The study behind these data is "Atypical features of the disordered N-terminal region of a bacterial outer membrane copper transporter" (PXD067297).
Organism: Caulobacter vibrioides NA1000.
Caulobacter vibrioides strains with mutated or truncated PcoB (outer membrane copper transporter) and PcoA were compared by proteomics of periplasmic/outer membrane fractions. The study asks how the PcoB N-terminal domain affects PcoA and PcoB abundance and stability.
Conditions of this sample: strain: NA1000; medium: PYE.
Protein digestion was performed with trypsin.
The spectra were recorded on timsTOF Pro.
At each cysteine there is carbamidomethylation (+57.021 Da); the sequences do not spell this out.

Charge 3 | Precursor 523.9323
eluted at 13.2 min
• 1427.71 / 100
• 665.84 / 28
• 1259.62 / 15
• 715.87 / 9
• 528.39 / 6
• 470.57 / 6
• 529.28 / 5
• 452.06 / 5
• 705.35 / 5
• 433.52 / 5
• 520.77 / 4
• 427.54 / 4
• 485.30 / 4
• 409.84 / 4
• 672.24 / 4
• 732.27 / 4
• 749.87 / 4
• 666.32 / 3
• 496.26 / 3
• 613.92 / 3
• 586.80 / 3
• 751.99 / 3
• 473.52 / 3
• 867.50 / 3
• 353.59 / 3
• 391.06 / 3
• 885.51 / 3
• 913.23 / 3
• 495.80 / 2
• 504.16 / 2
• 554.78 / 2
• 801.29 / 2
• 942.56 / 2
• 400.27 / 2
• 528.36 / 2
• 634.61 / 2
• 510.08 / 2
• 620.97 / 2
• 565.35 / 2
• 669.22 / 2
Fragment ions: {"400.27": "y3", "485.30": "internal EVKK", "520.77": "y9-NH3^2", "528.36": "y4", "529.28": "y9^2", "586.80": "y10^2", "665.84": "y12^2", "705.35": "y13-H2O^2", "749.87": "y14^2", "867.50": "y7-H2O", "885.51": "y7", "1259.62": "y11", "1427.71": "y13"}
Likeliest peptide: AAPASDDGEEVKKPR
ID confidence: very strong
Molecular formula: C65H108N20O25
Monoisotopic mass: 1568.7794 Da
Precursor mass error: -2.8 ppm
Bond coverage: 9 of 14
Protein: DUF4167 domain-containing protein (CCNA_00920, A0A0H3C6N5)
Peptide ends: one end was not made by the enzyme